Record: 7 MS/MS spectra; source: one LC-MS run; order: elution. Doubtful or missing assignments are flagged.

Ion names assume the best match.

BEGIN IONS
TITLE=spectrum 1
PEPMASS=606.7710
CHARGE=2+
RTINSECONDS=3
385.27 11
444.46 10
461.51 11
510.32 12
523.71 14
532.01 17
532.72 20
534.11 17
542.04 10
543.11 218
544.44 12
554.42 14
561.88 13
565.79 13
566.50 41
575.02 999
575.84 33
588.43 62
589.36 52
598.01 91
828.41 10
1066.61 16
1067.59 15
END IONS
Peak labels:
598.01  precursor-H2O++
Ranking:
1. RVESM(+15.99)GM(+15.99)QDK, weak

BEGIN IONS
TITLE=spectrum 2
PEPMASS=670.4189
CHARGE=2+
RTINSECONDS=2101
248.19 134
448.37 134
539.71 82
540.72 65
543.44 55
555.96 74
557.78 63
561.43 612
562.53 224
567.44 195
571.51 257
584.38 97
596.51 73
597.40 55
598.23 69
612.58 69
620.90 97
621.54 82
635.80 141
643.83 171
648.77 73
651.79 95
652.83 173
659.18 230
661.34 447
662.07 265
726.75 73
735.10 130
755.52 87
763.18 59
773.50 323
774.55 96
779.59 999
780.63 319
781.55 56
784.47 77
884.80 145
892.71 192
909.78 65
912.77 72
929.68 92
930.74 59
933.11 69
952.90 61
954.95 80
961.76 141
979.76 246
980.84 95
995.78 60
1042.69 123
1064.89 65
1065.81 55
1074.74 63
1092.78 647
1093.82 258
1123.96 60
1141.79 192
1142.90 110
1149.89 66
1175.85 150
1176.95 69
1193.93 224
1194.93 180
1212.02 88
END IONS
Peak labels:
248.19  y2 +TK
448.37  y4 +SL
561.43  y5 +L
773.50  y7 +PD
929.68  y8 +R
1042.69  y9 +L
1141.79  y10 +V
571.51  y10++
620.90  y11++ +V
567.44  b5
779.59  b7 +PD
892.71  b8 +L
979.76  b9 +S
1092.78  b10 +L
1193.93  b11 +T
543.44  y5-H2O
755.52  y7-H2O
961.76  b9-H2O
1074.74  b10-H2O
1175.85  b11-H2O
661.34  precursor-H2O++
562.53  y5 iso1
774.55  y7 iso1
780.63  b7 iso1
930.74  y8 iso1
980.84  b9 iso1
1093.82  b10 iso1
1142.90  y10 iso1
1176.95  b11-H2O iso1
1194.93  b11 iso1
Ranking:
1. VVVLRPDLSLTK, very strong
Matched intensity: 68% | Backbone bonds with an ion: 10 of 11 | Taxon: Bacillus subtilis | Stretches of unproven order: P6-D7

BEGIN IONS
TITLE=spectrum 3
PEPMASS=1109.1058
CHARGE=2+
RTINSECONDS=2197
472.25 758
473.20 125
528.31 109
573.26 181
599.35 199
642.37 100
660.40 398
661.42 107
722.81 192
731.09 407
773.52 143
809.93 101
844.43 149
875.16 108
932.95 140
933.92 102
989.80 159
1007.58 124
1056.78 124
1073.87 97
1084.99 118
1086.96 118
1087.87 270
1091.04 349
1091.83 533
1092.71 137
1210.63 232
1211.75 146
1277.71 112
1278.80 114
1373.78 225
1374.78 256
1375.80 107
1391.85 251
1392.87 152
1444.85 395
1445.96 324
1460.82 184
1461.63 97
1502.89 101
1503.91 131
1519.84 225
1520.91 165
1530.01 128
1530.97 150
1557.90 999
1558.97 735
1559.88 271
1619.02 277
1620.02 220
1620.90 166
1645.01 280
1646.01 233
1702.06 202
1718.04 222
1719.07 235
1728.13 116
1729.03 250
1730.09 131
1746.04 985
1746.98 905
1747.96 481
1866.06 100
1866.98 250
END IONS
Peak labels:
472.25  y4
573.26  y5 +T
660.40  y6 +S
773.52  y7 +I
844.43  y8 +A
1007.58  y9 +Y
1277.71  y11 +NR
1391.85  y12 +N
1519.84  y13 +Q
1619.02  y14 +V
809.93  y14++
1718.04  y15 +V
989.80  y17++ +IF
1073.87  y19++ +PA
599.35  b6
1210.63  b11
1373.78  b12 +Y
1444.85  b13 +A
1557.90  b14 +I
1645.01  b15 +S
1746.04  b16 +T
642.37  y6-H2O
1374.78  y12-NH3
1502.89  y13-NH3
1729.03  b16-NH3
473.20  y4 iso1
661.42  y6 iso1
1211.75  b11 iso1
1375.80  y12-NH3 iso1
1392.87  y12 iso1
1445.96  b13 iso1
1520.91  y13 iso1
1558.97  b14 iso1
1620.02  y14 iso1
1646.01  b15 iso1
1719.07  y15 iso1
1730.09  b16-NH3 iso1
1746.98  b16 iso1
Ranking:
1. APAIFVVQNNRYAISTPVEK, very strong
Matched intensity: 68% | Backbone bonds with an ion: 13 of 19 | Taxon: Bacillus subtilis | Stretches of unproven order: P2-A3, I4-F5, N10-R11, P17-K20

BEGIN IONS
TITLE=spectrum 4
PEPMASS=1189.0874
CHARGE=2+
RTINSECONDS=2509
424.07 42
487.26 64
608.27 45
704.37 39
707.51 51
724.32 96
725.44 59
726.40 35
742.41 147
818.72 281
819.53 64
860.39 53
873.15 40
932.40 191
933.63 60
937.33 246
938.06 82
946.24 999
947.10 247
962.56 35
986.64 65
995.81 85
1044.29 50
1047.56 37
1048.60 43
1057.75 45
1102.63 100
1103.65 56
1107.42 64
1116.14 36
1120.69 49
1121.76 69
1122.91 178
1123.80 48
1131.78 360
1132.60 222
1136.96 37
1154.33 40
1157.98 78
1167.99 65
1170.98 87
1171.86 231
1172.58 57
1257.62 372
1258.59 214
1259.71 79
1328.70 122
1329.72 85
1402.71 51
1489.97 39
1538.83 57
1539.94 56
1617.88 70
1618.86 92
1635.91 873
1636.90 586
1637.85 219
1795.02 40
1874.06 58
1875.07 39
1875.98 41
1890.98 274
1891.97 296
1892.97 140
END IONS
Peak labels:
932.40  y7
1047.56  y8 +D
1257.62  y10 +PL
1328.70  y11 +A
1538.83  y13 +PL
1635.91  y14 +P
818.72  y14++
1890.98  y17 +PGT
946.24  y17++
995.81  y18++ +V
1131.78  y21++ +GTN
487.26  b5
742.41  b8 +PGT
1120.69  b12
938.06  b18++
1116.14  b21++ +QEV
1617.88  y14-H2O
1618.86  y14-NH3
1874.06  y17-NH3
986.64  y18-H2O++
724.32  b8-H2O
1102.63  b12-H2O
1258.59  y10 iso1
1329.72  y11 iso1
1539.94  y13 iso1
1636.90  y14 iso1
1891.97  y17 iso1
Ranking:
1. DGTNVPGTPPLAPLDHYEQEVK, very strong
Matched intensity: 65% | Backbone bonds with an ion: 11 of 21 | Taxon: Bacillus subtilis | Stretches of unproven order: G2-N4, P6-T8, P10-L11, P13-L14, H16-E18, Q19-V21

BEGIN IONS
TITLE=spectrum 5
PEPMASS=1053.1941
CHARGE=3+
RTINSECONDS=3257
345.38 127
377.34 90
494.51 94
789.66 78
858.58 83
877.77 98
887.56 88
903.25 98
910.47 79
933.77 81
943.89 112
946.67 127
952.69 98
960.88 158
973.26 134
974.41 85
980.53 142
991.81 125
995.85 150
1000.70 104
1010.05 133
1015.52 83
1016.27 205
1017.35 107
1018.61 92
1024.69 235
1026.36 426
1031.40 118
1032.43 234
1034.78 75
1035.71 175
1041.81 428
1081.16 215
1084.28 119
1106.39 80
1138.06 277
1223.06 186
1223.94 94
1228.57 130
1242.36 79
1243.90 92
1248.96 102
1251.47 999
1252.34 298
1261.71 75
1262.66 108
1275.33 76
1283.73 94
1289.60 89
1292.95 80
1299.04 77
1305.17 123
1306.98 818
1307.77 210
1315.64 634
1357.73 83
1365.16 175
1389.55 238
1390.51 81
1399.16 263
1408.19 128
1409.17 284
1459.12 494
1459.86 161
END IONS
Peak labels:
345.38  y3 +PTK
858.58  y8
903.25  y16++
960.88  y17++ +D
1024.69  y18++ +Q
1081.16  y19++ +I
1223.06  y22++ +GLL
1251.47  y23++ +G
1315.64  y24++ +Q
1365.16  y25++ +V
910.47  y25+++
1408.19  y26++ +S
1459.12  y27++ +T
933.77  b17++
1035.71  b19++ +GF
1306.98  b24++
980.53  b10-NH3
Ranking:
1. QLTSVQGGLLIQDLDM(+15.99)HGFDDAEISIPTK, very strong
Matched intensity: 42% | Backbone bonds with an ion: 15 of 28 | Taxon: Bacillus subtilis | Stretches of unproven order: Q1-L2, G8-L10, L14-H17, G18-F19, A22-I24, S25-I26, P27-K29

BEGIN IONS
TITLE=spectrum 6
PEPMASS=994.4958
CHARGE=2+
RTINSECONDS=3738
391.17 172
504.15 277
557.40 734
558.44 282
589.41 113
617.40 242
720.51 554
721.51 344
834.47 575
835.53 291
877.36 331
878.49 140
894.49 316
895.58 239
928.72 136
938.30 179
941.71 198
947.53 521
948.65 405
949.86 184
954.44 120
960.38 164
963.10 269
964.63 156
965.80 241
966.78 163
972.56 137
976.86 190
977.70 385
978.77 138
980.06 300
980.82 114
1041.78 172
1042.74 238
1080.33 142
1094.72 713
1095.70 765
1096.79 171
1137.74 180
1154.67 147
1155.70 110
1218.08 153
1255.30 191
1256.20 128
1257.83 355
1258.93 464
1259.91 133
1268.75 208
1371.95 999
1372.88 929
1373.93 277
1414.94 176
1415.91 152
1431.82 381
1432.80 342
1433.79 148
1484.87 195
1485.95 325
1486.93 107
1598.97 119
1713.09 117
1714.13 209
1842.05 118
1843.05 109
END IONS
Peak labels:
557.40  y5
720.51  y6 +Y
834.47  y7 +N
947.53  y8 +L
1094.72  y9 +F
1257.83  y10 +Y
1371.95  y11 +N
1484.87  y12 +I
1713.09  y14 +DL
391.17  b3 +M(+15.99)QD
504.15  b4 +L
617.40  b5 +I
894.49  b7 +NY
1041.78  b8 +F
1154.67  b9 +L
1268.75  b10 +N
1431.82  b11 +Y
1842.05  b15
877.36  b7-NH3
1137.74  b9-NH3
589.41  a5
558.44  y5 iso1
835.53  y7 iso1
878.49  b7-NH3 iso1
1155.70  b9 iso1
1372.88  y11 iso1
1432.80  b11 iso1
1843.05  b15 iso1
Ranking:
1. M(+15.99)QDLINYFLNYPEALK, very strong
Matched intensity: 55% | Backbone bonds with an ion: 11 of 15 | Taxon: Bacillus subtilis | Stretches of unproven order: M1-Q2, P12-L15

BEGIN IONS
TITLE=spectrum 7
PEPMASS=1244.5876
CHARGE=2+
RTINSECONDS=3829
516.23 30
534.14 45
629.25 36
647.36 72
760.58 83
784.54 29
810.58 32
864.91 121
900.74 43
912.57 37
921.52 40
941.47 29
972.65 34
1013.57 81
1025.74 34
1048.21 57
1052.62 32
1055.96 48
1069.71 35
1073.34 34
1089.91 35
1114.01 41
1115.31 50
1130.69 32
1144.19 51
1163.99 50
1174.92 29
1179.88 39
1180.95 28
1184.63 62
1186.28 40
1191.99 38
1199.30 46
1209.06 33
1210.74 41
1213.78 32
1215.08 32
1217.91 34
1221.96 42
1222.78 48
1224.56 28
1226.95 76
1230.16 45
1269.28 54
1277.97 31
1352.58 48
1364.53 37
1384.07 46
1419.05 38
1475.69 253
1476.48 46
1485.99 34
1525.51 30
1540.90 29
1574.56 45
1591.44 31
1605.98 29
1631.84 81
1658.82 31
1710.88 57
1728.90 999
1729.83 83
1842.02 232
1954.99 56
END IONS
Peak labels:
810.58  y7
941.47  y8 +M
1184.63  y11 +GDA
1475.69  y14 +GSF
1631.84  y16 +GV
1728.90  y17 +P
864.91  y17++
1842.02  y18 +L
921.52  y18++
1954.99  y19 +I
534.14  b5
647.36  b6 +I
760.58  b7 +L
1013.57  b10 +PGV
1710.88  y17-H2O
516.23  b5-H2O
1052.62  b11-H2O
1729.83  y17 iso1
Ranking:
1. EADAFILPGVGSFGDAMDNLGYTK, very strong
Matched intensity: 57% | Backbone bonds with an ion: 8 of 23 | Taxon: Bacillus subtilis | Stretches of unproven order: E1-F5, G9-V10, G11-F13, G14-A16, D18-K24

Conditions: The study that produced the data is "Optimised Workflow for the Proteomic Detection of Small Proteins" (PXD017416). Taxon: Bacillus subtilis subsp. subtilis str. 168. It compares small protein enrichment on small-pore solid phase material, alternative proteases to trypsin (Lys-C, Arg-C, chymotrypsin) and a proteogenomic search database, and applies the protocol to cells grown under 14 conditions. Proteins were proteolysed with trypsin. For these spectra the fragmentation method was CID. Fragment tolerance: 0.5 m/z.